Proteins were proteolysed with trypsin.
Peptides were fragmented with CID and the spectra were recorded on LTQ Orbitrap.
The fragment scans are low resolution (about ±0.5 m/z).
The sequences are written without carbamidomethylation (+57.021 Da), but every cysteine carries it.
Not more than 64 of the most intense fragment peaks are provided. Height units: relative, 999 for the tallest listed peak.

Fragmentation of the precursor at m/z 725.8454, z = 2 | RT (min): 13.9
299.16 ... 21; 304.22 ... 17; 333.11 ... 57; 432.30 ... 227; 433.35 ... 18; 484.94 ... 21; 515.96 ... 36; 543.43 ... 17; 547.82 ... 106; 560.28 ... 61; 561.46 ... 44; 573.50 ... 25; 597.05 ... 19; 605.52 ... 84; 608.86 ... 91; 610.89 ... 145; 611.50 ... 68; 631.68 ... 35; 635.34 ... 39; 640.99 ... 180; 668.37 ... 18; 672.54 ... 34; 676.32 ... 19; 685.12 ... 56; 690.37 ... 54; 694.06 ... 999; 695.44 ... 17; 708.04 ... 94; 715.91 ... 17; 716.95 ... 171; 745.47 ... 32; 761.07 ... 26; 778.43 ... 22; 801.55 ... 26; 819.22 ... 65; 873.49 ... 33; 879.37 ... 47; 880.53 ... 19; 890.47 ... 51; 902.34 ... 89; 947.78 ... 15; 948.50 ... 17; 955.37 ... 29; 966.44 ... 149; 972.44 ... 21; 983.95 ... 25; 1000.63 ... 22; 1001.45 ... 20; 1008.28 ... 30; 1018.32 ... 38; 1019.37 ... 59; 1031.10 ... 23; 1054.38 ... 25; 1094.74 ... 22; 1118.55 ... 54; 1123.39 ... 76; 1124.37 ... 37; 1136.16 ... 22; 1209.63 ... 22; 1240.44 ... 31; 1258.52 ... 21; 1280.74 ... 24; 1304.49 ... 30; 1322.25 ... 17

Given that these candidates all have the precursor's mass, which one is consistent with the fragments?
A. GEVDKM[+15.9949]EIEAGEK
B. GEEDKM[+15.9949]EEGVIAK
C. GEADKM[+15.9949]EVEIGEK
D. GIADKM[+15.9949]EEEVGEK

The answer is D, GIADKM[+15.9949]EEEVGEK. Matched b and y ions stand at 4 for A, 3 for B, 4 for C and 18 for D.

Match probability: 99%
Assignments: 333.11: y3, 432.30: y4, 433.35: y4+i, 547.82: y9^2, 605.52: y10^2, 640.99: y11^2, 690.37: y6, 716.95: p-H2O^2, 873.49: b8-NH3, 890.47: b8, 966.44: y8, 1019.37: b9, 1118.55: b10, 1209.63: y10, 1280.74: y11, 1304.49: b12